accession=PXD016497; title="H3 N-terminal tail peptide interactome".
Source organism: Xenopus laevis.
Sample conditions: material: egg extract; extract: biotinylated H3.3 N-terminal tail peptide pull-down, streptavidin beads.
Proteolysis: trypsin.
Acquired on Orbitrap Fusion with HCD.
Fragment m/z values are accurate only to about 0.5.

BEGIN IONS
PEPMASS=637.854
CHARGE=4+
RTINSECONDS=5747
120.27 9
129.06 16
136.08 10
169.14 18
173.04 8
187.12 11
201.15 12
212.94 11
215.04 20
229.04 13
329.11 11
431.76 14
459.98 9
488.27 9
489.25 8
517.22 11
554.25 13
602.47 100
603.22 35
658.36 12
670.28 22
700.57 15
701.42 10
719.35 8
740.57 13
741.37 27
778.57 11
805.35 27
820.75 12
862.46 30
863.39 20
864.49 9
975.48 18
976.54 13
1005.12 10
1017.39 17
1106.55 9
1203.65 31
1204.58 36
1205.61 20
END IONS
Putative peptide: VDNPDPERLIPVPMIGFKELLR, 99%
Intensity explained: 53%
Bonds covered: 11 of 21
Neutral mass: 2547.387 Da
Residues the ladder does not order: V1-D2, P4-D5, P6-I10, P11-V12, K18-E19, L20-R22
Matched peaks:
y10^2 602.47
y10 1203.65
y7 862.46
y6 805.35
y17^3 670.28
y7 M+1 863.39
b2 215.04
y8 975.48
y12^2 700.57
y7^2 431.76
y8 M+1 976.54
y3^2 201.15
y5 658.36
a2 187.12
b3 329.11
y9 1106.55
y8^2 488.27